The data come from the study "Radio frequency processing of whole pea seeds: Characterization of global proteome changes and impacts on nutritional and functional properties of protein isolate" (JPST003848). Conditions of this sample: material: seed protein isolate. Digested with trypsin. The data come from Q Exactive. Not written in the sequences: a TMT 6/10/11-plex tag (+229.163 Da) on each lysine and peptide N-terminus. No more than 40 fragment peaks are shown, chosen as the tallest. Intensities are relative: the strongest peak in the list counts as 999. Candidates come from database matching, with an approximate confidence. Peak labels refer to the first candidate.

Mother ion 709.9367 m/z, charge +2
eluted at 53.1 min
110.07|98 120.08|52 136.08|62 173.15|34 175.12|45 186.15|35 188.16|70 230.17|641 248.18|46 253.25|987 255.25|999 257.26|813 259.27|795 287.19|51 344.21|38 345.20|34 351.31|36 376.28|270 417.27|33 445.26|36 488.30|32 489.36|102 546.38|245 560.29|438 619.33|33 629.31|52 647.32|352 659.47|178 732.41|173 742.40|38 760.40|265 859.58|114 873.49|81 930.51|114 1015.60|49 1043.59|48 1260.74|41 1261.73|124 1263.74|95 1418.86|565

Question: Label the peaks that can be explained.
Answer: 230.17 whole tag, 287.19 b1, 344.21 b2, 376.28 y1, 417.27 a3, 445.26 b3, 489.36 y2, 546.38 y3, 560.29 b4, 619.33 a5, 629.31 b5-H2O, 647.32 b5, 659.47 y4, 732.41 a6, 742.40 b6-H2O, 760.40 b6, 859.58 y6, 873.49 b7, 930.51 b8, 1015.60 a9, 1043.59 b9, 1418.86 p

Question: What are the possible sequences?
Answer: GGTDSIIGLK (99%)

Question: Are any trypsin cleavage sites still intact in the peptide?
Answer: Count: 0.

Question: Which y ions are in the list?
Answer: y1, y2, y3, y4 and y6.